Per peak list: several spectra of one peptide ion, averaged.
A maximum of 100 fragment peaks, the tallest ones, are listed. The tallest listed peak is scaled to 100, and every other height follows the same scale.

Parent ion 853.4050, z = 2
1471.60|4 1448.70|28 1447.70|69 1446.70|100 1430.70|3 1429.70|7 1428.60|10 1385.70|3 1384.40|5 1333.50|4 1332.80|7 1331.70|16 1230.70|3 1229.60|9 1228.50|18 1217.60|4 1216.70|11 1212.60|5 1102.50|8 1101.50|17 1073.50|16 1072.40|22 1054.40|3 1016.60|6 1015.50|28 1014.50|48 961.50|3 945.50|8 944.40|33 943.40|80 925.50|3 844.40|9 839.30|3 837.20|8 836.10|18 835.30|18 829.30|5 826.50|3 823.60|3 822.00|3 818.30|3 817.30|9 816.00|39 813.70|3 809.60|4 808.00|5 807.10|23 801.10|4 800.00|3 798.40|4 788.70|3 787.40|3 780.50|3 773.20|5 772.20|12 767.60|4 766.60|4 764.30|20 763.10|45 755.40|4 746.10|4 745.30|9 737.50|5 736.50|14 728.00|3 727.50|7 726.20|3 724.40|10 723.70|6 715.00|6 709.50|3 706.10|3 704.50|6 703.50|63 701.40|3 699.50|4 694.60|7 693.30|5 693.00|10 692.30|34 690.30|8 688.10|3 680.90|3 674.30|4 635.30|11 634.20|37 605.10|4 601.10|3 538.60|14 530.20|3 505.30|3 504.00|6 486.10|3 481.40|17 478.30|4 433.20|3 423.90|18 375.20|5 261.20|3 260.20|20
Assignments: 260.20 = y3 +PSG | 375.20 = y4 +D | 605.10 = y6 +DD | 692.30 = y7 +S | 763.10 = y8 +A | 1072.40 = y11 +PLV | 1228.50 = y12 +R | 693.00 = y14 2+ +GV | 1471.60 = y15 +S | 736.50 = y15 2+ | 478.30 = b5 | 634.20 = b6 +R | 943.40 = b9 +PLV | 1014.50 = b10 +A | 1101.50 = b11 +S | 1216.70 = b12 +D | 1331.70 = b13 +D | 1446.70 = b14 +D | 816.00 = b16 2+ +PS | 745.30 = y8-H2O | 1054.40 = y11-H2O | 826.50 = b8-H2O | 925.50 = b9-H2O | 1428.60 = b14-H2O | 635.30 = b6 isotope | 944.40 = b9 isotope | 1015.50 = b10 isotope | 1073.50 = y11 isotope | 1102.50 = b11 isotope | 1217.60 = b12 isotope | 1229.60 = y12 isotope | 1332.80 = b13 isotope | 1447.70 = b14 isotope
Proposed sequence: AYSGVRPLVASDDDPSG
Estimated confidence: 0.99
Chemical formula: C72H112N20O28
Theoretical neutral mass: 1704.7955 Da
Share of listed intensity explained: 61%
Protein match: Anaerobic glycerol-3-phosphate dehydrogenase subunit A (glpA, P0A9C0)
Position in protein: 310-326
Species: Escherichia coli
Residues whose order the peaks leave open: A1-Y2, G4-V5, P7-V9, P15-S16

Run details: The sample is from Escherichia coli. The fragmentation method was CID. Fragments were measured at unit resolution, so match them within 0.5 m/z.